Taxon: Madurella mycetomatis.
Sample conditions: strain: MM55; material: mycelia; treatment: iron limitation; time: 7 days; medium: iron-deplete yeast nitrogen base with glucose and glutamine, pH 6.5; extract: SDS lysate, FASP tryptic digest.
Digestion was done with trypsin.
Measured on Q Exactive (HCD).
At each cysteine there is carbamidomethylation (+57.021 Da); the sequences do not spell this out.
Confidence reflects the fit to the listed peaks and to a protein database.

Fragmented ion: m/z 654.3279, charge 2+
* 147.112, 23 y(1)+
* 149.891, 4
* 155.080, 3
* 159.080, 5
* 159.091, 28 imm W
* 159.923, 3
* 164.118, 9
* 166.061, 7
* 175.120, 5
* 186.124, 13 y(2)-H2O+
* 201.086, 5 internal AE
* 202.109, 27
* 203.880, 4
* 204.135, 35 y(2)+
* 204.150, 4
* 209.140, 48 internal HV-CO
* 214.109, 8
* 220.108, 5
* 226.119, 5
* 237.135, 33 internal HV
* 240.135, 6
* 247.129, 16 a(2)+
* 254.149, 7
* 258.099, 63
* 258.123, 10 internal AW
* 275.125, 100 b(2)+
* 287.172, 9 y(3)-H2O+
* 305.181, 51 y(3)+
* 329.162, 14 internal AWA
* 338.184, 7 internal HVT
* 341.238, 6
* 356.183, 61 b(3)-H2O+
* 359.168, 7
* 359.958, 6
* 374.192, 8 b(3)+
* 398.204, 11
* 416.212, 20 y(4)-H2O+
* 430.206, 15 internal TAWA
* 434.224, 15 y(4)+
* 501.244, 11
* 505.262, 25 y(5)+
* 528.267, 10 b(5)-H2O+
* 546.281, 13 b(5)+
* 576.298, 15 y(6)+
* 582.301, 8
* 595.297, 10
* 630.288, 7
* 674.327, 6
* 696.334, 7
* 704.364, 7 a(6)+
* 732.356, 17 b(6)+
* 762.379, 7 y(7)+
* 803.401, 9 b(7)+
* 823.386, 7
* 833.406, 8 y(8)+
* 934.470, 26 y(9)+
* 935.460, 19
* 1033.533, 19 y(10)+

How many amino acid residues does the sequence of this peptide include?
Its length is 12 residues.

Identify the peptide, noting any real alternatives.
HHVTAWAAETGK - 0.99

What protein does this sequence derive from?
PH domain-containing protein (MMYC01_201782, A0A175VVQ1), residues 136 to 147.

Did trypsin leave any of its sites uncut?
None present.

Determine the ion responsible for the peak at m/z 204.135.
The peak at m/z 204.135 comes from y(2)+, that is, the last 2 residues (GK), charge 1+.